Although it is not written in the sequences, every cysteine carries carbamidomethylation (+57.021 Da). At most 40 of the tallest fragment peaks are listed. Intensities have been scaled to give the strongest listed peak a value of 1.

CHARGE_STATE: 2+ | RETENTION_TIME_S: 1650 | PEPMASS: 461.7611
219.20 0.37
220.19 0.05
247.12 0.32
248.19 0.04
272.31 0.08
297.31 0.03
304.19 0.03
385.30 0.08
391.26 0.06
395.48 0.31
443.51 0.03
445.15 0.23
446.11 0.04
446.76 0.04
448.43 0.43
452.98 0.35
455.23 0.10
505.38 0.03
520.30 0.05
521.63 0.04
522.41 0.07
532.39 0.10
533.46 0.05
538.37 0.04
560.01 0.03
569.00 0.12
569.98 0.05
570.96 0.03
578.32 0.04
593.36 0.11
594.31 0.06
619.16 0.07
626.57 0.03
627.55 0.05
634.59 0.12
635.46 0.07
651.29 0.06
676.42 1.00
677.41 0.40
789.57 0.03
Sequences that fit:
* FVGSFIPR (99%)
Share of listed intensity explained: 56% | Backbone bonds with an ion: 5 of 7 | Precursor neutral mass: 921.508 Da
Assignments: 272.31: y2; 385.30: y3; 532.39: y4; 676.42: y6; 247.12: b2; 304.19: b3; 391.26: b4; 538.37: b5; 651.29: b6; 520.30: b5-H2O; 219.20: a2; 452.98: parent-H2O(2+); 677.41: y6+i

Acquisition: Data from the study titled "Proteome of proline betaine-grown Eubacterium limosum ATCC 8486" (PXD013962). Sample source (organism): Eubacterium limosum. Proteolytic enzyme: trypsin. The experiment used Orbitrap Fusion as its mass spectrometer. Expect fragment mass errors of up to 0.5 m/z.